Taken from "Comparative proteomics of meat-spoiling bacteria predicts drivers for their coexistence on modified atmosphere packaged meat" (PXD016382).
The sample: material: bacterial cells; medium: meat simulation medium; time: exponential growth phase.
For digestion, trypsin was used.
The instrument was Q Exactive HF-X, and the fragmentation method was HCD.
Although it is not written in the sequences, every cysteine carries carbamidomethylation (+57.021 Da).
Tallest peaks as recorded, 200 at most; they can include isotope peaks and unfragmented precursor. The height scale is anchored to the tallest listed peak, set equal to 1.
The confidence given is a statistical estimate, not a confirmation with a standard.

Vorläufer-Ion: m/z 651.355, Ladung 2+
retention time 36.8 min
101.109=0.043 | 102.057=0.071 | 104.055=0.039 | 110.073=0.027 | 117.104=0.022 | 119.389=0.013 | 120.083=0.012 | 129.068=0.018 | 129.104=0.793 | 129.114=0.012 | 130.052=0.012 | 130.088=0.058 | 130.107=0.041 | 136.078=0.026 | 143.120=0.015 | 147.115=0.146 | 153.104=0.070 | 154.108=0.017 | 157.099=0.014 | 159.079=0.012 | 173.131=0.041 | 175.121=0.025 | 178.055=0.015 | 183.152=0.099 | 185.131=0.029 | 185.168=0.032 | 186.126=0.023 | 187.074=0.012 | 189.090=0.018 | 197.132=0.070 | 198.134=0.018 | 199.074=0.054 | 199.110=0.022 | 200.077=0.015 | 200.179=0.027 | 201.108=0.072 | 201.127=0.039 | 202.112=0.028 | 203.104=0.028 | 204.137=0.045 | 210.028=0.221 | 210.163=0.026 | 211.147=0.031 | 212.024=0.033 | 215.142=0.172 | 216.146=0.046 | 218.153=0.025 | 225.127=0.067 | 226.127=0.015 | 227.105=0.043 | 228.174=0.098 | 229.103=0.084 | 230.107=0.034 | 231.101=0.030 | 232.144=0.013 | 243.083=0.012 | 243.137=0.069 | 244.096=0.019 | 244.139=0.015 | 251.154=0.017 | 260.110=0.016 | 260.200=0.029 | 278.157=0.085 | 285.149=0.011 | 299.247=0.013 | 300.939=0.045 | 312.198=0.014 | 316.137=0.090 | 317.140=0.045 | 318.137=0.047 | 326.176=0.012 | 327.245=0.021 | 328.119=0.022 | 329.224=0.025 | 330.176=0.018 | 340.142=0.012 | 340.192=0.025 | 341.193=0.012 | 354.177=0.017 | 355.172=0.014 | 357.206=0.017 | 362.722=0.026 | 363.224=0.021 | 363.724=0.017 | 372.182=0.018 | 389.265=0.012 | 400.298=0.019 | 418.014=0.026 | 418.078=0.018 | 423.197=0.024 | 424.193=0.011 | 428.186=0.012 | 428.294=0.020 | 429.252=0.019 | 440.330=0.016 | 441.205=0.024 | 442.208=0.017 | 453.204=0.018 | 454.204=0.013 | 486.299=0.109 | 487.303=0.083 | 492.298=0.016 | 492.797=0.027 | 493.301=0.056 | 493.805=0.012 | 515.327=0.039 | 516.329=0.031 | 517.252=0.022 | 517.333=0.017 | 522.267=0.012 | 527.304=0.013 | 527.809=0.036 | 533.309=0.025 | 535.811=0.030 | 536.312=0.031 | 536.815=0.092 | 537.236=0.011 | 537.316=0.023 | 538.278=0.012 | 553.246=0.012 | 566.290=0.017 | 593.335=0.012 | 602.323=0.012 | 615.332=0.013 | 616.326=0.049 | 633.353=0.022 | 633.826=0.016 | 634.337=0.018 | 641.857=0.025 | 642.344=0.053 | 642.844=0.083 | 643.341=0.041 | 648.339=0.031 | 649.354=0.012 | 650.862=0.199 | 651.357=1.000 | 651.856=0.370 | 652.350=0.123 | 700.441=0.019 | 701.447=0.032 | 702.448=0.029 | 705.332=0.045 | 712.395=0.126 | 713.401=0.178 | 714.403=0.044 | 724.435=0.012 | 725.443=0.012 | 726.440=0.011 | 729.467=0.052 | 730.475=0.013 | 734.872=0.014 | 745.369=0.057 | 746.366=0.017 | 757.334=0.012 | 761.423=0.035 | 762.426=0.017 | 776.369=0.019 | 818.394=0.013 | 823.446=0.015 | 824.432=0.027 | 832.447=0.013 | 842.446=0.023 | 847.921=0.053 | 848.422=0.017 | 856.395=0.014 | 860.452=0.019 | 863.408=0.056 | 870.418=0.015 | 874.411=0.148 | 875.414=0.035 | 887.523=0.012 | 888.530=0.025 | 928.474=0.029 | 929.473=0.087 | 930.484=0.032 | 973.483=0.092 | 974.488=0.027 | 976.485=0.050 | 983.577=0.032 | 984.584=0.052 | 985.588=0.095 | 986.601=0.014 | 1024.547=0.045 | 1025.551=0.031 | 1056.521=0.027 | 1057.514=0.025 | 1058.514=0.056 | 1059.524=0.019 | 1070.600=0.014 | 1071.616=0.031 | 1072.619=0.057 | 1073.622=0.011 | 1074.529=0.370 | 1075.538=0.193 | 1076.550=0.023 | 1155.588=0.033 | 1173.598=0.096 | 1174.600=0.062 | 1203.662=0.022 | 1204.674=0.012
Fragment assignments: y1 = 147.115, y2 = 278.157, y5 = 517.252, y6 = 616.326, y7 = 745.369, y8 = 874.411, y9 = 973.483, y10 = 1074.529, y11 = 1173.598, b2 = 228.174, b3 = 329.224, b4 = 428.294, b10 = 1024.547, b11 = 1155.588, y1-18 = 129.104, y1-17 = 130.088, y8-18 = 856.395, y10-18 = 1056.521, b2-18 = 210.163, b2-17 = 211.147, b3-17 = 312.198, a1 = 101.109, a2 = 200.179, a4 = 400.298, precursor-18^2+ = 642.344, precursor-17^2+ = 642.844, imm E = 102.057, imm M = 104.055, precursor-17^2+ isotope = 643.341, y7 isotope = 746.366, y8 isotope = 875.414, y9 isotope = 974.488, b10 isotope = 1025.551, y10 isotope = 1075.538, y10 2nd isotope = 1076.550, y11 isotope = 1174.600
Potential peptides:
1) KVTVEEVN(-17.03)AAMK (70%)